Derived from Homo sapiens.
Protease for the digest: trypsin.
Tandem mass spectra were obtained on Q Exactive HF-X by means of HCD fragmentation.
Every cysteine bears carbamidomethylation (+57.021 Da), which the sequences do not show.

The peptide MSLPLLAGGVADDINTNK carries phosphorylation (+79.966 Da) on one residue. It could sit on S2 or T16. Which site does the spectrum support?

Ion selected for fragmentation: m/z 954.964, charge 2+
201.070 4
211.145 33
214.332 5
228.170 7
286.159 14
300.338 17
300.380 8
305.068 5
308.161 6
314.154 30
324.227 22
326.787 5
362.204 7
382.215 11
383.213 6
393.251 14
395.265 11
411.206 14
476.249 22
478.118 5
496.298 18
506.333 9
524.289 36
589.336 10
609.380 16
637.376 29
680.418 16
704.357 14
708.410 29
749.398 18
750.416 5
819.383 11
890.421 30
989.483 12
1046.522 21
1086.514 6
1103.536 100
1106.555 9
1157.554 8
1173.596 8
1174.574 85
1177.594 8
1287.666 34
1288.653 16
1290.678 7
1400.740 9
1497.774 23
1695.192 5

Assigned site S2: MS[Phospho]LPLLAGGVADDINTNK. Judged by y11 at 1103.536, y12 at 1174.574 and y13 at 1287.666, the fit is to S2 and not to T16.

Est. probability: 0.99
Peak annotations: b2-H3PO4 (201.070) | internal LP (211.145) | b3-H3PO4 (314.154) | internal LPL (324.227) | y3 (362.204) | internal PLLA (395.265) | b4-H3PO4 (411.206) | y4 (476.249) | b5-H3PO4 (524.289) | y5 (589.336) | b6-H3PO4 (637.376) | y6 (704.357) | b7-H3PO4 (708.410) | y15^2 (749.398) | y7 (819.383) | y8 (890.421) | y9 (989.483) | y10 (1046.522) | y11-NH3 (1086.514) | y11 (1103.536) | y12-NH3 (1157.554) | y12 (1174.574) | y13 (1287.666) | y14 (1400.740) | y15 (1497.774)